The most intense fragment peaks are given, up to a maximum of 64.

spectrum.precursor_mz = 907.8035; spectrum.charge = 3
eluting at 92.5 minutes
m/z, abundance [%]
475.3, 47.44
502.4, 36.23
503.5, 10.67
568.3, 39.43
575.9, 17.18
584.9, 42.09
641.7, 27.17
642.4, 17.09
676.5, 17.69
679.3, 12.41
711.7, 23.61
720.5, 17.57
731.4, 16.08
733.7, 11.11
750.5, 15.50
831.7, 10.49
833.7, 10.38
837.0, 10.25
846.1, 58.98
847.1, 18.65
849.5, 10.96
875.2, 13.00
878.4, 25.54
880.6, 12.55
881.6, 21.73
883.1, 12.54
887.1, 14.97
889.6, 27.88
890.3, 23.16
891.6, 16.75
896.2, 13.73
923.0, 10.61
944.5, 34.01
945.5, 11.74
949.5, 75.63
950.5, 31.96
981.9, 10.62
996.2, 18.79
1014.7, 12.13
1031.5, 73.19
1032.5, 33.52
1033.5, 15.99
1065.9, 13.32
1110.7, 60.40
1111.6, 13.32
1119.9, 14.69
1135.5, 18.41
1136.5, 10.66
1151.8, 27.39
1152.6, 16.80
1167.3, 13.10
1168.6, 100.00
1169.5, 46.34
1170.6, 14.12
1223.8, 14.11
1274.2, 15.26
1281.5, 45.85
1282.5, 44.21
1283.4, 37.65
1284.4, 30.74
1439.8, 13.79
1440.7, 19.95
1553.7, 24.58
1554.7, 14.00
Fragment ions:
ion	m/z
y4	502.4
y6 +ND	731.4
y8 +NV	944.5
y9 +S	1031.5
y10 +H	1168.6
y10(2+)	584.9
y13 +SAI	1439.8
y13(2+)	720.5
y15(2+) +WF	887.1
y21(2+)	1151.8
b4	679.3
b5 +A	750.5
b6 +Q	878.4
b7 +A	949.5
b8 +W	1135.5
b8(2+)	568.3
b11 +FSA	1440.7
b12 +I	1553.7
b13(2+) +H	846.1
b14(2+) +S	889.6
b16(2+) +NV	996.2
b18(2+) +ND	1110.7
b19(2+) +L	1167.3
b20(2+) +L	1223.8
b21(2+) +T	1274.2
b13-H2O(2+)	837.0
b14-H2O(2+)	880.6
y4+i	503.5
y8+i	945.5
b7+i	950.5
y9+i	1032.5
b8+i	1136.5
y10+i	1169.5
b12+i	1554.7
First choice: (+304.21)-DSATAQAWFSAIHSNVNDLLTR
How sure: 99%
Formula: C113[13C]7H186N32[15N]2O38; Monoisotopic mass: 2720.3843 Da; Precursor error: +1.6 ppm; Share of listed intensity explained: 63%; Cleavages seen: 16 of 21; Taxon: Homo sapiens

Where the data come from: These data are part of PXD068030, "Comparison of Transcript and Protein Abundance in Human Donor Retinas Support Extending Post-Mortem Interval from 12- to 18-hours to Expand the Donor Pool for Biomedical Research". Sample organism: Homo sapiens. The digest was prepared with trypsin. Instrument: Orbitrap Eclipse (fragmentation by CID). Expect fragment mass errors of up to 0.5 m/z.